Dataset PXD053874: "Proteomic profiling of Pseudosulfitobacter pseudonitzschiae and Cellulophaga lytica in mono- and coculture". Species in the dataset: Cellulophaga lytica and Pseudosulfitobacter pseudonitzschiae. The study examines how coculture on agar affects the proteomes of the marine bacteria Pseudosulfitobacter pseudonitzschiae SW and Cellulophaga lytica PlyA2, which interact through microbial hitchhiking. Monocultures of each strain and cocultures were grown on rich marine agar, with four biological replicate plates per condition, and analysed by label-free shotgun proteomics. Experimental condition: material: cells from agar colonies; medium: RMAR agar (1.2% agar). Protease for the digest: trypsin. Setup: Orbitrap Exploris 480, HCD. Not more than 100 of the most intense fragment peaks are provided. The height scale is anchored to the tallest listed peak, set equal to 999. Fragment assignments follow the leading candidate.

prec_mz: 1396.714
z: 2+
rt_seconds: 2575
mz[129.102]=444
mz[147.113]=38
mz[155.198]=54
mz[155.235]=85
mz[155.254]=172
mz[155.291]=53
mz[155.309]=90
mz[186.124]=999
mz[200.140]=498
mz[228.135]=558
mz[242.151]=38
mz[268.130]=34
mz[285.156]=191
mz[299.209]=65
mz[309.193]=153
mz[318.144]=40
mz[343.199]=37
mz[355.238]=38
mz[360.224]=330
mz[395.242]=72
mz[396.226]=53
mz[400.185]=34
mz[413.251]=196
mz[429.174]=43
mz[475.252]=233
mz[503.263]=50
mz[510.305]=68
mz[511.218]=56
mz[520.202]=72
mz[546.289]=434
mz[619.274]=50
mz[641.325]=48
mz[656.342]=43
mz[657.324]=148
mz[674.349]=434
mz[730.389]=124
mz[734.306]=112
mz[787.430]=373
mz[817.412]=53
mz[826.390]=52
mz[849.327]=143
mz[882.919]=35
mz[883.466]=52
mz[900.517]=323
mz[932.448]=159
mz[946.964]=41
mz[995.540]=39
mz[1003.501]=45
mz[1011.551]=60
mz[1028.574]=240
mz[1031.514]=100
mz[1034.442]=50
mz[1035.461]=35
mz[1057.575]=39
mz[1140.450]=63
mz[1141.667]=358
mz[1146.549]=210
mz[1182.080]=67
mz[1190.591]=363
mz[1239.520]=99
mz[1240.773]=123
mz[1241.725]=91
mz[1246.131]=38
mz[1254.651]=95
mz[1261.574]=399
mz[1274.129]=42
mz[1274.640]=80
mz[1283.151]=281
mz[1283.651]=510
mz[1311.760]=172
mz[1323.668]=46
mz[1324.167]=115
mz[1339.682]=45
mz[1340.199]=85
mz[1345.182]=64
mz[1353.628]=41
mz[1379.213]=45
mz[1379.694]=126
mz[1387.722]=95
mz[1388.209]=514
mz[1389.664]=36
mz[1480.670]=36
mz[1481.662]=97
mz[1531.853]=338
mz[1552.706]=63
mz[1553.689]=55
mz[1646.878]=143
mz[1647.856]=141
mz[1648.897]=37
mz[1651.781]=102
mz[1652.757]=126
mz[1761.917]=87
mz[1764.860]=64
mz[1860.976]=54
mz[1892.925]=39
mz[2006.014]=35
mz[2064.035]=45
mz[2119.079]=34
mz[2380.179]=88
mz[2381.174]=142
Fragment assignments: y(1) +K at 147.11, y(3) +NV at 360.22, y(4) +D at 475.25, y(5) +A at 546.29, y(6) +Q at 674.35, y(7) +L at 787.43, y(8) +L at 900.52, y(9) +Q at 1028.57, y(10) +L at 1141.67, y(12) +AV at 1311.76, y(14) +GY at 1531.85, y(15) +D at 1646.88, y(16) +D at 1761.92, y(17) +V at 1860.98, y(22) at 2380.18, y(22) 2+ at 1190.59, y(23) 2+ +K at 1254.65, y(24) 2+ +G at 1283.15, y(25) 2+ +I at 1339.68, b(2) +NI at 228.14, b(3) +G at 285.16, b(4) +K at 413.25, b(5) +P at 510.31, b(7) +GY at 730.39, b(8) +S at 817.41, b(9) +D at 932.45, b(10) +V at 1031.51, b(11) +D at 1146.55, b(12) +D at 1261.57, b(14) +GY at 1481.66, b(15) +A at 1552.71, b(16) +V at 1651.78, b(16) 2+ at 826.39, b(17) +L at 1764.86, b(17) 2+ at 882.92, b(18) +Q at 1892.93, b(18) 2+ at 946.96, b(19) +L at 2006.01, b(19) 2+ at 1003.50, b(20) +L at 2119.08, b(24) 2+ at 1274.13, b(25) 2+ +V at 1323.67, y(1)-H2O at 129.10, y(3)-NH3 at 343.20, y(6)-H2O at 656.34, y(6)-NH3 at 657.32, y(9)-NH3 at 1011.55, y(22)-NH3 2+ at 1182.08, y(23)-NH3 2+ at 1246.13, y(24)-NH3 2+ at 1274.64, b(3)-NH3 at 268.13, b(4)-H2O at 395.24, b(4)-NH3 at 396.23, a(2) at 200.14, prec-H2O 2+ at 1387.72, prec-NH3 2+ at 1388.21, int. GK at 186.12, int. LQ at 242.15, int. IGK at 299.21, int. PGY at 318.14, int. LQL at 355.24, int. ADNV at 400.19, int. QADN at 429.17, int. PGYSD at 520.20, int. PGYSDV at 619.27, y(24) 2+ M+1 at 1283.65, b(25) 2+ M+1 at 1324.17, y(22) M+1 at 2381.17
Putative IDs:
  NIGKPGYSDVDDGYAVLQLLQADNVK	99%
Intensity explained: 82%; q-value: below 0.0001; Taxon: Cellulophaga lytica; Neutral mass: 2791.413 Da